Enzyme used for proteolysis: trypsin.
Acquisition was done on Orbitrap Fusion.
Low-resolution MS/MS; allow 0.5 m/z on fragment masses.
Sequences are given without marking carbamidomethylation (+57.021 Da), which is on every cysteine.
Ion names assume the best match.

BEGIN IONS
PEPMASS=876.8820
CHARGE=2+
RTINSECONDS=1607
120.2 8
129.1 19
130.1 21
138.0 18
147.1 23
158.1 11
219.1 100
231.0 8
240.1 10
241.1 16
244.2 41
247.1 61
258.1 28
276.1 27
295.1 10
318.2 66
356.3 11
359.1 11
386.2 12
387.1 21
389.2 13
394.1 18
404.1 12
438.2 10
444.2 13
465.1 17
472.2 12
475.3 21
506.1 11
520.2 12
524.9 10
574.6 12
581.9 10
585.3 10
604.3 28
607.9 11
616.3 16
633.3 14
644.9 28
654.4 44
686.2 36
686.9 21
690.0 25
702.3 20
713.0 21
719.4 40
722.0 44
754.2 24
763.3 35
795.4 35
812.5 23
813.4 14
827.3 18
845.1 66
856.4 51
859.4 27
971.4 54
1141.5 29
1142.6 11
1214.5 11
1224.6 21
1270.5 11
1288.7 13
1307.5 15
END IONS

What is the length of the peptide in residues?
The peptide has 15 residues.

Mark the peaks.
120.2 imm F, 129.1 y1-H2O+, 130.1 y1-NH3+, 147.1 y1+, 219.1 a2+, 247.1 b2+, 258.1 y2-H2O+, 276.1 y2+, 318.2 b3+, 465.1 b4+, 475.3 y4+, 604.3 y5+, 644.9 y11++, 702.3 y6-NH3+, 719.4 y6+, 827.3 y14++, 856.4 y7+, 971.4 y8+, 1141.5 y10+, 1142.6 y10+ isotope, 1270.5 y11-H2O+

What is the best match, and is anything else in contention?
1. VFAM(ox)M(ox)GIDHDEAQEK (confident, 99%)

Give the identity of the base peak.
The peak at m/z 219.1 is assigned to a2+, which represents the first 2 residues (VF), charge 1+, minus CO.

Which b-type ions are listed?
b2, b3 and b4.